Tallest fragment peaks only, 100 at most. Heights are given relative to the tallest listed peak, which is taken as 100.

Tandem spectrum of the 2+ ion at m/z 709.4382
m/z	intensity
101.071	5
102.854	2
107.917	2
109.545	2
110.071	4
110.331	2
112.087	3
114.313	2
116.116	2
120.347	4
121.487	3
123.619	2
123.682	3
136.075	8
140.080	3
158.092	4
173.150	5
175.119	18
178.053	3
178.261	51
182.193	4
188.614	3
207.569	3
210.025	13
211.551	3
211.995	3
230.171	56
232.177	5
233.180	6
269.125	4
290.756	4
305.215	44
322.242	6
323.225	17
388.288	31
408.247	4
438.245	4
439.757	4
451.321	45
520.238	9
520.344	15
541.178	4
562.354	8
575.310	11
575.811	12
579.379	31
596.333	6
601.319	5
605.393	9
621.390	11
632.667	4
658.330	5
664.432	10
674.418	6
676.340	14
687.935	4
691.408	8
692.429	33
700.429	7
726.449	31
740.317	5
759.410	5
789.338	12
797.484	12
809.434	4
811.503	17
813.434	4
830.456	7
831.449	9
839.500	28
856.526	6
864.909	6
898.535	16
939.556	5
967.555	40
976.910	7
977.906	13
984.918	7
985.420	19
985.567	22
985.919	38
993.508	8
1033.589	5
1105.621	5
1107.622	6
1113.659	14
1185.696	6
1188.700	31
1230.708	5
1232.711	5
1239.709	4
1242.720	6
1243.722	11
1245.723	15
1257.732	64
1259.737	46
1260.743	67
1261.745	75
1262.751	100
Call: K[TMTpro]STAFQK[TMTpro]
Confidence in the match: 0.75
Runners-up: [TMTpro]-KSTAFQK[TMTpro] [0.15]
Observed mass: 1416.862 Da
Peak annotations (first sequence): [(451.321, "y1+"), (579.379, "y2+"), (726.449, "y3+"), (797.484, "y4+"), (898.535, "y5+"), (985.567, "y6+"), (520.344, "b2+"), (621.390, "b3+"), (692.429, "b4+"), (839.500, "b5+"), (967.555, "b6+"), (562.354, "y2-NH3+"), (674.418, "b4-H2O+"), (664.432, "a4+"), (811.503, "a5+"), (939.556, "a6+"), (700.429, "precursor-H2O++"), (101.071, "imm(Q)"), (305.215, "whole tag")]

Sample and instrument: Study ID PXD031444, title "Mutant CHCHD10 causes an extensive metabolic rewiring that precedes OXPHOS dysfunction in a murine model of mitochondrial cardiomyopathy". Taxon: Mus musculus. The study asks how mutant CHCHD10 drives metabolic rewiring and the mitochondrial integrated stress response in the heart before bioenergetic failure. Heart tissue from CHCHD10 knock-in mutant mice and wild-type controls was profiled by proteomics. Sample details: material: heart. The protein sample was treated with trypsin for digestion. Spectra from Orbitrap Fusion Lumos, fragmentation method HCD.